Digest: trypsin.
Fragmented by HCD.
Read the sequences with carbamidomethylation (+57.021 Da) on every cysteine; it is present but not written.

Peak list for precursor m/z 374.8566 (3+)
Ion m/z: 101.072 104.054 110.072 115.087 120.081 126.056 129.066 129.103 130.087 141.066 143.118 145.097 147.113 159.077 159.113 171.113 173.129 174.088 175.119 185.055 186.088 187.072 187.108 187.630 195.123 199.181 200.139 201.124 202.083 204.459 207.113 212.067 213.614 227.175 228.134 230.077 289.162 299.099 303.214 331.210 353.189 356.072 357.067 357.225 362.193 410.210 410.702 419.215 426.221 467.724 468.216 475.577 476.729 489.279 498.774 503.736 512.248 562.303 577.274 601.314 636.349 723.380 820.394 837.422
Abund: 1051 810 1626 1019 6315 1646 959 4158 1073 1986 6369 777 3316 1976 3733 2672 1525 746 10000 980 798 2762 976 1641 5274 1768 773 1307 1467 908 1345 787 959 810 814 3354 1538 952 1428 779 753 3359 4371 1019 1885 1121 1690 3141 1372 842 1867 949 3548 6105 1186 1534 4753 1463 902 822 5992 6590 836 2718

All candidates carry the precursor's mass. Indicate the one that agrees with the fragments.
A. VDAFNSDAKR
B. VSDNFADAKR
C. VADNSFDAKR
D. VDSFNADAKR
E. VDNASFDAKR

Best fit: C

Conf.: 0.99
Peak identities:
120.081: immonium F
143.118: a2+
159.077: internal-AD-CO
171.113: b2+
174.088: internal-NS-CO
175.119: y1+
187.072: internal-AD
187.630: y3++
200.139: internal-AK
202.083: internal-NS
230.077: internal-DN
303.214: y2+
353.189: y6-H2O++
357.225: y3-NH3+
362.193: y6++
410.210: y7-H2O++
410.702: y7-NH3++
419.215: y7++
467.724: y8-H2O++
468.216: y8-NH3++
476.729: y8++
489.279: y4+
503.736: y9-NH3++
512.248: y9++
636.349: y5+
723.380: y6+
820.394: y7-NH3+
837.422: y7+